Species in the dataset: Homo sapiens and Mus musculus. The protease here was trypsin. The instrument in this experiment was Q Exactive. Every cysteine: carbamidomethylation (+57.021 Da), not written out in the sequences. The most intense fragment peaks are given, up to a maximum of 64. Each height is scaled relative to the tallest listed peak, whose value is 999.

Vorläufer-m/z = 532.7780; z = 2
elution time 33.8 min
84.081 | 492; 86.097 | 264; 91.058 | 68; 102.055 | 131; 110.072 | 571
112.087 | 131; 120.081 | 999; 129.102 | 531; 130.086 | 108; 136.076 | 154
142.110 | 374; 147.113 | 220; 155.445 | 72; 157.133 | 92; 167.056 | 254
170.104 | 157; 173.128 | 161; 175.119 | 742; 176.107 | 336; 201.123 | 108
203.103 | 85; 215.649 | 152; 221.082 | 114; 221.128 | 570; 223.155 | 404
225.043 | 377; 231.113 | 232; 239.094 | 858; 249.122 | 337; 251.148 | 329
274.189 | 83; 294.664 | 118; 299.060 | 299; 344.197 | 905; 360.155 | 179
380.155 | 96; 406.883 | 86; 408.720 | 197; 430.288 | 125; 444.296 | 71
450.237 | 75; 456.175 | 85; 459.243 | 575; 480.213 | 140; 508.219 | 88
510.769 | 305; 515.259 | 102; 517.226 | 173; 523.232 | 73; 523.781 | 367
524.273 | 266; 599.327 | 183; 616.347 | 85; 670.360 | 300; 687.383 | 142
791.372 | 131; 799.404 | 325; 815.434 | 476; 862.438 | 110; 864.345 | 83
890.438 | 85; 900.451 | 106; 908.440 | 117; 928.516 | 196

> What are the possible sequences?
FTEAGERVR
Match confidence: 0.99

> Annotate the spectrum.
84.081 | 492 [?]; 86.097 | 264 [?]; 91.058 | 68 [?]; 102.055 | 131 [imm(E)]; 110.072 | 571 [?]
112.087 | 131 [imm(R-NH3)]; 120.081 | 999 [imm(F)]; 129.102 | 531 [?]; 130.086 | 108 [?]; 136.076 | 154 [?]
142.110 | 374 [?]; 147.113 | 220 [?]; 155.445 | 72 [?]; 157.133 | 92 [?]; 167.056 | 254 [?]
170.104 | 157 [?]; 173.128 | 161 [?]; 175.119 | 742 [y1]; 176.107 | 336 [?]; 201.123 | 108 [?]
203.103 | 85 [?]; 215.649 | 152 [?]; 221.082 | 114 [?]; 221.128 | 570 [a2]; 223.155 | 404 [?]
225.043 | 377 [?]; 231.113 | 232 [b2-H2O]; 239.094 | 858 [?]; 249.122 | 337 [b2]; 251.148 | 329 [?]
274.189 | 83 [y2]; 294.664 | 118 [?]; 299.060 | 299 [?]; 344.197 | 905 [y6 2+]; 360.155 | 179 [b3-H2O]
380.155 | 96 [?]; 406.883 | 86 [?]; 408.720 | 197 [y7 2+]; 430.288 | 125 [y3]; 444.296 | 71 [?]
450.237 | 75 [y8-H2O 2+]; 456.175 | 85 [?]; 459.243 | 575 [y8 2+]; 480.213 | 140 [?]; 508.219 | 88 [?]
510.769 | 305 [?]; 515.259 | 102 [?]; 517.226 | 173 [?]; 523.232 | 73 [?]; 523.781 | 367 [?]
524.273 | 266 [?]; 599.327 | 183 [y5-NH3]; 616.347 | 85 [y5]; 670.360 | 300 [y6-NH3]; 687.383 | 142 [y6]
791.372 | 131 [b7]; 799.404 | 325 [y7-NH3]; 815.434 | 476 [?]; 862.438 | 110 [a8]; 864.345 | 83 [?]
890.438 | 85 [b8]; 900.451 | 106 [y8-NH3]; 908.440 | 117 [?]; 928.516 | 196 [?]

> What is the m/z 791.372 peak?
It is b7 at m/z 791.372: the first 7 residues (FTEAGER), charge 1+.

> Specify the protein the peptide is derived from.
Large ribosomal subunit protein uL24m (MRPL24, Q96A35, Homo sapiens), residues 137 to 145 (not unique: other genes encoding it, 1).

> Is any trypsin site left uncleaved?
Cleavage was missed after R7, for a total of 1.